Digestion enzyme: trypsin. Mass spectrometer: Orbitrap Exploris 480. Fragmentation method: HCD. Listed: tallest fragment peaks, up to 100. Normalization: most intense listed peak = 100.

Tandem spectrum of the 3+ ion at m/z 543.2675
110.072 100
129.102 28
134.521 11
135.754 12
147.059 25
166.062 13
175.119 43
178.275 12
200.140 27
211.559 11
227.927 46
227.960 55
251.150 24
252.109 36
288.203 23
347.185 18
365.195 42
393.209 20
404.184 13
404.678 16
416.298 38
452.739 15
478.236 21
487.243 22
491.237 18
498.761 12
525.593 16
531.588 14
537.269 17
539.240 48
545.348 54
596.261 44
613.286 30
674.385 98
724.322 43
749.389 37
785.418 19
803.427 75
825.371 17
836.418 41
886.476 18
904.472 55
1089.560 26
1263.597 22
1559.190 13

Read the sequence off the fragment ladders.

Precursor m/z 543.2675 at 3+ works out to 1626.781 Da neutral mass.

Series: y; read from: C-terminus; start: water plus a proton (19.018):
y1 175.119: +156.101 = R
y2 288.203: +113.084 = L/I
y3 416.298: +128.095 = K
y4 545.348: +129.050 = E
y5 674.385: +129.037 = E
y6 803.427: +129.042 = E
y7 904.472: +101.045 = T
y9 1089.560: +185.088 = a gap consistent with A + N, or G + Q
y? 1263.597: +174.037 = an unresolved gap
Last y ion to whole peptide (MH+): 364.19 = an unresolved gap

For the b series, read from the N-terminus and start from a proton (1.007):
b2 252.109: +251.102 = a gap consistent with H + N
b3 365.195: +113.086 = L/I
b? 539.240: +174.045 = possibly S + S
b? 596.261: +57.021 = G
b? 724.322: +128.061 = Q
b? 825.371: +101.049 = T

These singly charged ions give only part of the sequence: {251.102}L{174.045}GQTEEEKLR. Read L as L or I.

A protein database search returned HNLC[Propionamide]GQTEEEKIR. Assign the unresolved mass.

HN accounts for the 251.102 gap (calc. 251.102).
C[Propionamide] accounts for the 174.045 gap (calc. 174.046).
Whole peptide: calculated 1626.778 Da, measured 1626.781.

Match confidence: 0.90
Annotated peaks: 175.119: y1, 288.203: y2, 416.298: y3, 545.348: y4, 674.385: y5, 803.427: y6, 904.472: y7, 452.739: y7++, 1089.560: y9, 1263.597: y10, 252.109: b2, 365.195: b3, 539.240: b4, 596.261: b5, 724.322: b6, 825.371: b7, 200.140: y3-NH3++, 785.418: y6-H2O, 393.209: y6-H2O++, 347.185: b3-H2O, 404.184: b7-H2O++, 404.678: b7-NH3++, 537.269: prec-H2O+++, 110.072: immonium H